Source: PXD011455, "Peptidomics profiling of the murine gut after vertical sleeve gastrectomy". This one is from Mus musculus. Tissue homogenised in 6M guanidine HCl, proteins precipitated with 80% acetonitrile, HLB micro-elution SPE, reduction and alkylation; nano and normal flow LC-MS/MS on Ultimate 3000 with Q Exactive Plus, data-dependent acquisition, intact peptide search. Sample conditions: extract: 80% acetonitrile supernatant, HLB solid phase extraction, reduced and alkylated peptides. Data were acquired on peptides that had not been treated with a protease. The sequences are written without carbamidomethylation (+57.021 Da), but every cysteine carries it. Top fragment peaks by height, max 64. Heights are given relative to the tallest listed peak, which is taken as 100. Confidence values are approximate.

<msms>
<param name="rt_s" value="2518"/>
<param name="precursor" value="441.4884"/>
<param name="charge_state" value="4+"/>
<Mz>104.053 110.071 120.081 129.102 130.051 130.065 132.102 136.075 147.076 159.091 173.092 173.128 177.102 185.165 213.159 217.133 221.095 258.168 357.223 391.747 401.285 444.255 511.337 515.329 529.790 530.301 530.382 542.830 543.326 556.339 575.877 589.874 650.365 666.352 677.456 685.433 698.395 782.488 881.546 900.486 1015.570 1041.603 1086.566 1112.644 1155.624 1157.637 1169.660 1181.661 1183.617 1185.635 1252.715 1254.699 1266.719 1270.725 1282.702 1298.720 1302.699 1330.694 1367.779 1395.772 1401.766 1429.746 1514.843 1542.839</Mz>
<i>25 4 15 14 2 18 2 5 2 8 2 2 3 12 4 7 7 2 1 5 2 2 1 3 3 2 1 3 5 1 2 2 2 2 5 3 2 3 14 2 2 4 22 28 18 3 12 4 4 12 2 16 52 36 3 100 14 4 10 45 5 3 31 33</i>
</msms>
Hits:
1. IVGGRPARPHAWPFMA	90%
Modifications: none
Monoisotopic mass: 1761.9249 Da
Intensity explained: 55%
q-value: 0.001
Precursor neutral mass: 1761.924 Da
Peak assignments: 1298.72: b12 | 1395.77: b13 | 1270.73: a12 | 1542.84: b14 | 1514.84: a14 | 1112.64: b11 | 104.05: imm M | 120.08: imm F | 185.17: a2 | 1367.78: a13 | 159.09: imm W | 221.10: y2 | 1041.60: b10 | 213.16: b2 | 110.07: imm H | 698.40: b13^2